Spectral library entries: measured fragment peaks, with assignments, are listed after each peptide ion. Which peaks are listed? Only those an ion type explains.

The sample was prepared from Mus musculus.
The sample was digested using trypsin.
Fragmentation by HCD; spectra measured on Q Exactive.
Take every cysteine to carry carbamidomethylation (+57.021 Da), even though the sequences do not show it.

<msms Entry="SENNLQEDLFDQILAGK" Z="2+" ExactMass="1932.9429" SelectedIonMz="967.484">
<productMz>147.1124 186.1259 204.1349 217.0824 275.1716 388.2555 445.1685 530.2568 558.2549 1119.6074 1248.6425 1376.7133</productMz>
<I>17 21 70 27 100 66 48 30 53 56 65 83</I>
<assignment>"y1" "y2-H2O" "y2" "b2" "y3" "y4" "b4" "a5" "b5" "y10" "y11" "y12"</assignment>
</msms>
Confidence: 99%

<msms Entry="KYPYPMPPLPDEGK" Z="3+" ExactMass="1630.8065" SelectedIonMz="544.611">
<productMz>129.1024 130.0860 136.0757 147.1128 204.1343 308.1971 315.1669 325.1709 333.1774 342.1290 358.1743 378.2012 426.7267 489.2167 524.2831 527.2479 535.2584 552.2814 649.3161 658.3445 752.3823 755.3940 780.3735 852.4471</productMz>
<I>29 8 50 18 17 10 14 11 16 11 9 12 87 24 6 8 11 100 13 15 10 54 33 64</I>
<assignment>"y1-H2O" "y1-NH3" "imm Y" "y1" "y2" "internal PPL" "y3-H2O" "b5++" "y3" "internal PDE" "internal PYP" "y7++" "y8++" "internal PYPM" "a4" "y5-H2O" "b4-NH3" "b4" "internal PPLPDE" "y6" "a6" "y7" "b6" "y8"</assignment>
</msms>
Confidence: 99%

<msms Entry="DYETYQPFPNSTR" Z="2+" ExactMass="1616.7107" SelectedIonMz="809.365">
<productMz>136.0756 231.0975 251.1027 265.1177 279.0973 292.1299 408.1405 464.7317 491.1763 509.1882 557.2679 574.2929 654.2425 818.4149 946.4694 1109.5410 1210.5892</productMz>
<I>12 5 32 7 19 5 15 6 17 11 6 12 7 100 20 18 10</I>
<assignment>"imm Y" "internal ET" "a2" "internal TY" "b2" "internal YQ" "b3" "y8-H2O++" "b4-H2O" "b4" "y5-NH3" "y5" "b5-H2O" "y7" "y8" "y9" "y10"</assignment>
</msms>
Confidence: 99%

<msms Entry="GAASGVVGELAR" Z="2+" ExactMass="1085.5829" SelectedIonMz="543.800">
<productMz>84.0446 86.0966 101.0709 102.0550 129.0658 175.1187 200.1027 244.1291 246.1557 287.1351 359.2411 415.2295 425.2148 443.2247 524.2776 644.3727 743.4464 800.4631 887.4893</productMz>
<I>19 100 36 22 56 38 32 11 8 9 11 11 11 9 16 84 15 42 43</I>
<assignment>"imm E-H2O" "imm L/I" "a2" "imm E" "b2" "y1" "b3" "internal SGV" "y2" "b4" "y3" "a6" "b6-H2O" "b6" "b7-H2O" "y6" "y7" "y8" "y9"</assignment>
</msms>
Confidence: 99%

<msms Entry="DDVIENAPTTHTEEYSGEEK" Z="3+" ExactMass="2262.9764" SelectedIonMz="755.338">
<productMz>203.0659 231.0616 258.1455 276.1567 302.1341 330.1314 595.7534 712.3139 745.3221 789.8466 790.3480 846.8716 902.3945 911.3804 967.9348 1071.4476 1208.5129 1507.6719</productMz>
<I>16 51 36 15 27 100 21 23 34 23 35 57 28 96 74 27 22 19</I>
<assignment>"a2" "b2" "y2-H2O" "y2" "a3" "b3" "y10-H2O++" "y6" "y13-H2O++" "y14++" "y14++ iso1" "y15++" "y16-H2O++" "y16++" "y17++" "y9" "y10" "y13"</assignment>
</msms>
Confidence: 99%